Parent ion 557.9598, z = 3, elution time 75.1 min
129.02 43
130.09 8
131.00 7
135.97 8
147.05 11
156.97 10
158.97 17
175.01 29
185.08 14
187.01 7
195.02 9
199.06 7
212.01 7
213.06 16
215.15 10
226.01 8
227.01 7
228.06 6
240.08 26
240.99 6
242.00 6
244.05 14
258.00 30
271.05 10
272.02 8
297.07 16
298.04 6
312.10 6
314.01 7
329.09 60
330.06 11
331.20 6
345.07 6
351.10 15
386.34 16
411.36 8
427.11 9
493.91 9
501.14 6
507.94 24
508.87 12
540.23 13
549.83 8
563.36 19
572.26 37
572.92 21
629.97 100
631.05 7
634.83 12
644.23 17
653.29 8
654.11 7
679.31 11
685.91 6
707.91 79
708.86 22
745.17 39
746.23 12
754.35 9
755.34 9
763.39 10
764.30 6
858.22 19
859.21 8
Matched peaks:
175.01	y1
240.08	b2-H2O
258.00	b2
297.07	b3-H2O
507.94	y8 2+
572.26	y9 2+
629.97	y10 2+
679.31	y11 2+
707.91	y12 2+
754.35	b7-H2O or y6-NH3
Call: EQGVDENETLLLRR
Match confidence: 99%
Monoisotopic mass: 1670.8588 Da | Share of listed intensity explained: 36% | Bonds covered: 6 of 13 | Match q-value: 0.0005 | Protein match: Talin-2 (TLN2, Q9Y4G6) | Position in protein: 184-197 | Neutral mass: 1670.858 Da | Order not shown by the fragments: E1-Q2, N7-R13

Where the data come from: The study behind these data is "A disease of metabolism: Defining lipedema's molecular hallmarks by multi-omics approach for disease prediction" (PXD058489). The specimen is from Homo sapiens. Experimental condition: run type: fraction series; material: subcutaneous adipose tissue; fraction: gel slice 1. The peptides come from proteins digested with trypsin. The experiment used Orbitrap Fusion Lumos as its mass spectrometer. Fragment m/z values are accurate only to about 0.5.